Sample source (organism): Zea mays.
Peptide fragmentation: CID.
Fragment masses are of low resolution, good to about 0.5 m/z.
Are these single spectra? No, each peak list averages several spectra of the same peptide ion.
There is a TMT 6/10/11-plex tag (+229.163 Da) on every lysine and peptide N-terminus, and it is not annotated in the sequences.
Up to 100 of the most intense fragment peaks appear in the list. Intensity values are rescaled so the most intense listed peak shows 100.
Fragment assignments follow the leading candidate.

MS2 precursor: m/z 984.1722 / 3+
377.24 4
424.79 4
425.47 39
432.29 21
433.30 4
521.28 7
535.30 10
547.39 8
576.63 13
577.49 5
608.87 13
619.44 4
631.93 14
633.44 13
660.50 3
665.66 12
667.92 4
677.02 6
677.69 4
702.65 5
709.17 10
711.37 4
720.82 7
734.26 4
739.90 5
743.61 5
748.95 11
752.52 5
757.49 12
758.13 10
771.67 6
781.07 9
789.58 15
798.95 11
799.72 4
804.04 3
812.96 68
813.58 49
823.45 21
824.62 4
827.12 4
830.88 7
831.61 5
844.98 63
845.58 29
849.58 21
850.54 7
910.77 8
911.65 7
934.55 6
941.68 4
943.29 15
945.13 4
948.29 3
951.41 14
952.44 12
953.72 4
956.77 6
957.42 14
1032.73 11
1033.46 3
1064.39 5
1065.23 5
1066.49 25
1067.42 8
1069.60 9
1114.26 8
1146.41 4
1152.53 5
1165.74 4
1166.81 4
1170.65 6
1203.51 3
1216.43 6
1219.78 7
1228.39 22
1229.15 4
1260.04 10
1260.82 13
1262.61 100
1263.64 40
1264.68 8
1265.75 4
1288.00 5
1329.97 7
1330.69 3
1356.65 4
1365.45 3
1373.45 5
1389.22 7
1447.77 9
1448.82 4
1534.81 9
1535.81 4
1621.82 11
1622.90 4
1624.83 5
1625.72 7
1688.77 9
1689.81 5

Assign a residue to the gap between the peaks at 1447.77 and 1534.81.
A gap of 87.04 fits serine (S), residue mass 87.03.

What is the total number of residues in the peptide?
Its length is 22 residues.

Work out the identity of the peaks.
mz,ion
377.24,b1
425.47,b3 2+
432.29,y4
433.30,y4 isotope
535.30,b5 2+
547.39,y5
608.87,b6 2+
631.93,y11 2+
660.50,y6
665.66,b7 2+
709.17,b8 2+
752.52,b9 2+
781.07,b10 2+
823.45,y7
824.62,y7 isotope
831.61,b3-H2O
844.98,b11 2+
849.58,b3
850.54,b3 isotope
941.68,y17 2+
943.29,b13 2+
952.44,y8
1066.49,y9
1067.42,y9 isotope
1069.60,b5
1165.74,y10
1260.04,b18 2+
1262.61,y11
1263.64,y11 isotope
1447.77,y13
1448.82,y13 isotope
1534.81,y14
1535.81,y14 isotope
1621.82,y15
1622.90,y15 isotope
1688.77,b11
1689.81,b11 isotope

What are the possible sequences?
FKDGYM[+15.9949]ISSGQPVNEYIDSAVR - very strong, 99%

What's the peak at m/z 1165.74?
Assignment for m/z 1165.74: y10, i.e. the last 10 residues (VNEYIDSAVR), charge 1+.

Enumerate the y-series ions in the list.
y4, y5, y6, y7, y8, y9, y10, y11, y13, y14, y15 and y17.

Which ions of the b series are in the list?
b1, b3, b5, b6, b7, b8, b9, b10, b11, b13 and b18.